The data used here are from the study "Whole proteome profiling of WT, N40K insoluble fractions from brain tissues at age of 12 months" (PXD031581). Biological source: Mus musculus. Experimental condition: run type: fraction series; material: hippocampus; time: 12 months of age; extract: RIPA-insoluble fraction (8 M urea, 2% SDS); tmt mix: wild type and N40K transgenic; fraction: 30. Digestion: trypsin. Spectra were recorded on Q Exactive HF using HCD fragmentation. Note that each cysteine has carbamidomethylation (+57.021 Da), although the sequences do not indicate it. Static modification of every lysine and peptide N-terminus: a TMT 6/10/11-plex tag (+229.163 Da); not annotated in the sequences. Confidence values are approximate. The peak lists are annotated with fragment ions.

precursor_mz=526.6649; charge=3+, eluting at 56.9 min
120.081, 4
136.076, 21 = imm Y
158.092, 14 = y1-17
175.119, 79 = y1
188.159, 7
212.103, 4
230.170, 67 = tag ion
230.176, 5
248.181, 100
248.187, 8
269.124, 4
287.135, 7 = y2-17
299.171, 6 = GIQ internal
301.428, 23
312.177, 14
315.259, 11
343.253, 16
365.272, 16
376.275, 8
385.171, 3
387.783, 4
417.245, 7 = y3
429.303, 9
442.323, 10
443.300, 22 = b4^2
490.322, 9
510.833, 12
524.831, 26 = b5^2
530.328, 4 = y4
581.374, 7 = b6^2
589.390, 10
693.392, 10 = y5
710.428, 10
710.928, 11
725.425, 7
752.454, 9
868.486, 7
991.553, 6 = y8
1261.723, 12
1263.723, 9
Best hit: KGIQYLIER (prob. 99%)
Mods: only the fixed ones | Elemental formula: C67[13C]8H126N16[15N]2O18 | Precursor mass error: +1.4 ppm | Share of listed intensity explained: 45% | Bond coverage: 5 of 8 | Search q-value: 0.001